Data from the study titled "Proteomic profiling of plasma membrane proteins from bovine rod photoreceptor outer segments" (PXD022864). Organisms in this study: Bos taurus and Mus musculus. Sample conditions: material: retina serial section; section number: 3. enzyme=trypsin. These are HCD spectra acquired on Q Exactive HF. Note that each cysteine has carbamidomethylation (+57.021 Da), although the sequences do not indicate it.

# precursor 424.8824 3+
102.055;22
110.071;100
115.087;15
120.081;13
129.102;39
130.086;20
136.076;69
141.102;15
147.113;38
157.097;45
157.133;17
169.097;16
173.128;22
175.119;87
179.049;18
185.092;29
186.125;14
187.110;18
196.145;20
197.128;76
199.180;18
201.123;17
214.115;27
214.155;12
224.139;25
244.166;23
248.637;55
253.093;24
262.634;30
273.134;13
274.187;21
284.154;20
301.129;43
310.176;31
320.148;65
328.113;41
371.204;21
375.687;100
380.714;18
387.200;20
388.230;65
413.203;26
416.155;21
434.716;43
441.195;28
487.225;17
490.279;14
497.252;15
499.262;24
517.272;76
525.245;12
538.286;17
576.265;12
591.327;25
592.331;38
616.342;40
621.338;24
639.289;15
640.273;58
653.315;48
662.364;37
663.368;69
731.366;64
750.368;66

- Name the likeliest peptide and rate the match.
  #1 QLYHDVENVR: 99%

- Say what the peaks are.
  175.12 y1, 274.19 y2, 388.23 y3, 517.27 y4, 616.34 y5, 731.37 y6, 434.72 y7++, 371.20 y3-NH3, 499.26 y4-H2O, 224.14 b2-H2O, 387.20 b3-H2O, 525.25 b4-NH3, 262.63 b4-H2O++, 639.29 b5-H2O, 640.27 b5-NH3, 320.15 b5-H2O++, 214.16 a2, 416.16 int YHD, 102.06 imm(E), 110.07 imm(H), 136.08 imm(Y)

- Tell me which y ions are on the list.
  y1, y2, y3, y4, y5, y6 and y7.

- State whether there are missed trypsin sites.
  It has none.

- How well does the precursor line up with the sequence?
  Taking 424.8826 as the calculated m/z, the error equals -0.4 ppm.